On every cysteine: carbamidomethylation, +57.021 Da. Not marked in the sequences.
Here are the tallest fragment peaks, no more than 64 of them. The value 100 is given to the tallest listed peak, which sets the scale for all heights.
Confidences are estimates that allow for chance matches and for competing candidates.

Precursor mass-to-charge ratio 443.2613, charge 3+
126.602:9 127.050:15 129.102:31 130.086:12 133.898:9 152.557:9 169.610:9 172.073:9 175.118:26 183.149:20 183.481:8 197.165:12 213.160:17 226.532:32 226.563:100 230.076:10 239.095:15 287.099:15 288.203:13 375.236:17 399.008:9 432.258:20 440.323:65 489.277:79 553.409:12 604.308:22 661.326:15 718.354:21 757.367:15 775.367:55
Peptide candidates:
#1 KVLVIGGGDGGSIR - high, 99%
Modified residues: none
Chemical formula: C57H102N18O18
Bonds covered: 10 of 13
Organism: Fervidobacterium gondwanense
Stretches of unproven order: K1-V4
Peak annotations:
175.118 → y1
288.203 → y2
375.236 → y3
432.258 → y4
489.277 → y5
604.308 → y6
661.326 → y7
718.354 → y8
775.367 → y9
440.323 → b4
553.409 → b5
757.367 → y9-H2O
172.073 → int(GGG)
213.160 → int(VL)
230.076 → int(GGD)
287.099 → int(GGGD)

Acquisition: Derived from Fervidobacterium gondwanense DSM 13020. Conditions of this sample: strain: DSM 13020; genome: CP126501. Digest: trypsin. Spectra were acquired on Orbitrap Exploris 480.